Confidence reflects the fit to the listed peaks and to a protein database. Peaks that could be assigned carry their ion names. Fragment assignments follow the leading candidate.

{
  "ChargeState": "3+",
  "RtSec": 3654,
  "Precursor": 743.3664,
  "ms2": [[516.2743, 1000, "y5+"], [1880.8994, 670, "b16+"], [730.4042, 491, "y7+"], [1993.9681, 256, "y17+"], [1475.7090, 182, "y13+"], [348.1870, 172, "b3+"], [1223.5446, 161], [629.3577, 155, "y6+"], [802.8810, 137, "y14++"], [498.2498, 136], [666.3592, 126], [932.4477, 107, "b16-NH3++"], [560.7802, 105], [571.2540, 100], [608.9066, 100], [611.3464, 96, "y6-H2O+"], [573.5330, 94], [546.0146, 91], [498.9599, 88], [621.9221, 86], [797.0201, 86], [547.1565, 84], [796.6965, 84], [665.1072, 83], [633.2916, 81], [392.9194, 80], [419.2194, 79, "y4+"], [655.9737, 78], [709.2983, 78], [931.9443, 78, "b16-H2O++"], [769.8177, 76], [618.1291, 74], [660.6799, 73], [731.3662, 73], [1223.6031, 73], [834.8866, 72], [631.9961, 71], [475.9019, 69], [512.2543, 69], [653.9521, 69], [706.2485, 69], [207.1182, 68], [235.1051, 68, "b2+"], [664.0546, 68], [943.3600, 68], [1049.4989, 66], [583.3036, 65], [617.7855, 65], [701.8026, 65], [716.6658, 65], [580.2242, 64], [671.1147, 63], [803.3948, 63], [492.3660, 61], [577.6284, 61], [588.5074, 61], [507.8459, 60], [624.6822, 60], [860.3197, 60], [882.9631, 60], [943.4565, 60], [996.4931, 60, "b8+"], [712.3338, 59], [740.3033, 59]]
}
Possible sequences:
#1 SFLYLEKDQDC[Carbamidomethyl]VTLPANSK: 0.50
#2 SFLYIEKDQDC[Carbamidomethyl]VTLPANSK: 0.50
Measured neutral mass: 2227.077 Da

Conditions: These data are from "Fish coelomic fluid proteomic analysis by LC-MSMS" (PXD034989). Digest: trypsin. Note that the instrument was timsTOF Pro.